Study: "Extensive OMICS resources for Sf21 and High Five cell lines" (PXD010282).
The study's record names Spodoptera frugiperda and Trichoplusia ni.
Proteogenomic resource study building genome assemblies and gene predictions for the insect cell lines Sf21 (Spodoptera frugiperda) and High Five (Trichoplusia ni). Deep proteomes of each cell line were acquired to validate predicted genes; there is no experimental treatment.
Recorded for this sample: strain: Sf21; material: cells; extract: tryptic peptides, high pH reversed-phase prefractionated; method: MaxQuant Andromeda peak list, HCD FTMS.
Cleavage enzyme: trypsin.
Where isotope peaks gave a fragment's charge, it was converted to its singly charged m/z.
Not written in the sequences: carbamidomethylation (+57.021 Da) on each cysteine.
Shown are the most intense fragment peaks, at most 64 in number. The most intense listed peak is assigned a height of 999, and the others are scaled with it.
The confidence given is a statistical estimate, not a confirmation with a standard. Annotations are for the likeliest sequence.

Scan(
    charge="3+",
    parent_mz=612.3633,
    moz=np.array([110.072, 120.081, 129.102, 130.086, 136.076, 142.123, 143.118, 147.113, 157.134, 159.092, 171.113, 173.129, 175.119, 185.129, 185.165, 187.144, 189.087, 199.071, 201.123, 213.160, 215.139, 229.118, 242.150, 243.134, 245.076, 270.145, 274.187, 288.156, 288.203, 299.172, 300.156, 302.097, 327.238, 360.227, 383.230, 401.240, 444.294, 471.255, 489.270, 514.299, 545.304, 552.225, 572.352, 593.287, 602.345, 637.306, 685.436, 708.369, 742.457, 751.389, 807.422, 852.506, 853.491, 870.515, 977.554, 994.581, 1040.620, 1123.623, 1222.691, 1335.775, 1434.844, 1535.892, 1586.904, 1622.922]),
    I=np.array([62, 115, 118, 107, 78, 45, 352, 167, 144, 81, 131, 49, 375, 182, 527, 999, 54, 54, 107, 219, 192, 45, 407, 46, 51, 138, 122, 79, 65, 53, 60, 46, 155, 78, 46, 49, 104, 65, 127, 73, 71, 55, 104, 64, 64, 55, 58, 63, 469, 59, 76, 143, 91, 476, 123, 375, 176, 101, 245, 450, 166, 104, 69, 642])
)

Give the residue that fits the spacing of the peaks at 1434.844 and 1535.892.
Taking the difference yields 101.048, in agreement with threonine (T), residue mass 101.048.

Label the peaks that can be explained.
- 175.119: y1 +R
- 514.299: y4 +PLE
- 994.581: y8
- 1123.623: y9 +E
- 1222.691: y10 +V
- 1335.775: y11 +L
- 1434.844: y12 +V
- 1535.892: y13 +T
- 1622.922: y14 +S
- 213.160: b2 +VI
- 401.240: b4 +ST
- 977.554: y8-NH3
- 383.230: b4-H2O
- 185.165: a2
- 270.145: int(STV-H2O)
- 288.156: int(STV)

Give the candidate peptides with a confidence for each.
{"VISTVLVEPNLRPLER": "confident, 99%"}